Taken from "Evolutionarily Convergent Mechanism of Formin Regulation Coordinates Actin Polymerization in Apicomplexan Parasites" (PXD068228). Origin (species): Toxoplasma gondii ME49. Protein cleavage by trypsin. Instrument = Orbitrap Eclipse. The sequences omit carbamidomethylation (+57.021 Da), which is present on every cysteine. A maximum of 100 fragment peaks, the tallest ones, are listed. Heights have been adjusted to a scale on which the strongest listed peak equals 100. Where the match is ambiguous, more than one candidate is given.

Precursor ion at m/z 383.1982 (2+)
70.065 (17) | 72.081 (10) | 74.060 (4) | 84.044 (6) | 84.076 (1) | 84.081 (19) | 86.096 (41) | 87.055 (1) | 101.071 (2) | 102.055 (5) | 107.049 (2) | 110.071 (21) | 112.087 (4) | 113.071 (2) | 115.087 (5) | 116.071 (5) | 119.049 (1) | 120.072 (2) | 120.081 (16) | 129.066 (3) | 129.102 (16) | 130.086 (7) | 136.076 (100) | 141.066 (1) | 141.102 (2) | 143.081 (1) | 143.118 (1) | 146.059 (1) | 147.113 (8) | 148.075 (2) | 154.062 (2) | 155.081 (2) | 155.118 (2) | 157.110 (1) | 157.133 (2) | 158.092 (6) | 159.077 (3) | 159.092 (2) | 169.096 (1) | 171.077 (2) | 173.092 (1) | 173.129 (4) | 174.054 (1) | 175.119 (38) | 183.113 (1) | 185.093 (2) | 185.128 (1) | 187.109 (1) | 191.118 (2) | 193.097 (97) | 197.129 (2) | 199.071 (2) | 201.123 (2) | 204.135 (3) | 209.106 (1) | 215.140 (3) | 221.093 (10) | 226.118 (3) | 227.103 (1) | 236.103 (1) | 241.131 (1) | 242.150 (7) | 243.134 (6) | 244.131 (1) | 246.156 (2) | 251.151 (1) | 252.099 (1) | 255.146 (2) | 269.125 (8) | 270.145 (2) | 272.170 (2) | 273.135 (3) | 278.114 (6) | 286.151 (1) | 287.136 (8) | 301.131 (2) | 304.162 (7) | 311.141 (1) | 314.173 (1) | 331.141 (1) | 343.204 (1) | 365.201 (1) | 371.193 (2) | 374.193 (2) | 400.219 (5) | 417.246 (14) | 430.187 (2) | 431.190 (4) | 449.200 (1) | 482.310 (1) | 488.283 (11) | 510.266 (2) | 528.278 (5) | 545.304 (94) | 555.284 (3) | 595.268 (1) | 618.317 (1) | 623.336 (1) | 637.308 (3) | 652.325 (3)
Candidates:
* GYGALER (confidence 99%)
Modifications: none | Theoretical neutral mass: 764.3817 Da | Error: +0.2 ppm | Matched intensity: 67% | Bonds covered: 5 of 6 | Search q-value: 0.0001 | Protein's organism: Toxoplasma gondii | Order not fixed by the main ion series: G1-Y2
Assigned peaks:
175.12,y1
304.16,y2
417.25,y3
488.28,y4
545.30,y5
221.09,b2
278.11,b3
157.11,y1-H2O
158.09,y1-NH3
286.15,y2-H2O
287.14,y2-NH3
400.22,y3-NH3
528.28,y5-NH3
331.14,b4-H2O
193.10,a2
374.19,p-H2O++
101.07,int(GA-CO)
129.07,int(GA)
157.13,int(AL-CO)
185.13,int(AL)
215.14,int(LE-CO)
242.15,int(GAL)
243.13,int(LE)
314.17,int(ALE)
371.19,int(GALE)
84.04,Imm-E-H2O
86.10,Imm-L/I
102.06,Imm-E
112.09,Imm-R-NH3
136.08,Imm-Y